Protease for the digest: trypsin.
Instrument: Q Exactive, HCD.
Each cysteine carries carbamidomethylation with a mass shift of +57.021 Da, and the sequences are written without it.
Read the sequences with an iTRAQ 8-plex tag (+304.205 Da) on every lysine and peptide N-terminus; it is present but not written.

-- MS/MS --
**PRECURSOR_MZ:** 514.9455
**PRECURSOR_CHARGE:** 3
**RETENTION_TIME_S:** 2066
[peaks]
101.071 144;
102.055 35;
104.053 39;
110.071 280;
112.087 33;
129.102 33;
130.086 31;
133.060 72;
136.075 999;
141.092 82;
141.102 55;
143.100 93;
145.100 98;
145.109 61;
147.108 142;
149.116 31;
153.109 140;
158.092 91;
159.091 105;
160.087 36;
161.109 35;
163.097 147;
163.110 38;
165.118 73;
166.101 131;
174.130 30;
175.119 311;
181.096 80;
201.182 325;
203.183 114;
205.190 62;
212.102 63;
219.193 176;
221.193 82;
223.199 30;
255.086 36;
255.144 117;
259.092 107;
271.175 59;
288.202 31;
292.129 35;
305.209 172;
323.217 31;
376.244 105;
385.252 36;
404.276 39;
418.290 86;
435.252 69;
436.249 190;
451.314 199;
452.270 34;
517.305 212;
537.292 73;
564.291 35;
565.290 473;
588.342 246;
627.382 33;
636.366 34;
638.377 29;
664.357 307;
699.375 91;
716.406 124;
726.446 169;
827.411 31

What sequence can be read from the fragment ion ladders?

The uncharged mass of the precursor at m/z 514.9455 (3+) is 1541.815 Da.

Reading from the C-terminal end, the y series starts at water plus a proton (19.018):
y1 175.119: +156.101 = R
y2 288.202: +113.083 = L/I
y? 517.305: +229.103 = maybe Q + T; order not shown
y? 588.342: +71.037 = A
y? 716.406: +128.064 = Q
MH+ minus the last y ion: 826.42 = residues not identified by this step

b series (read from the N-terminus; start 1.007, a proton):
b1 436.249: +435.242 = M with the terminal +304.21
b2 565.290: +129.041 = E
b3 664.357: +99.067 = V
b4 827.411: +163.054 = Y

Result: MEVYQA[gap 229.103]LR, incomplete where a mass is shown. Mass does not tell L from I, so L stands for either.

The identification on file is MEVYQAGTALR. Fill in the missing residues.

Gap 229.103 -> GTA (229.106)
Whole peptide: calculated 1541.818 Da, measured 1541.815.

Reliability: 99%
Ions assigned:
immonium Q	101.071
immonium E	102.055
immonium M	104.053
immonium R-NH3	112.087
immonium Y	136.075
y1-NH3	158.092
y1	175.119
y2-NH3	271.175
y2	288.202
int. YQ	292.129
whole tag	305.209
b1	436.249
y5	517.305
a2	537.292
b2	565.290
y6	588.342
a3	636.366
b3	664.357
y7-NH3	699.375
y7	716.406
b4	827.411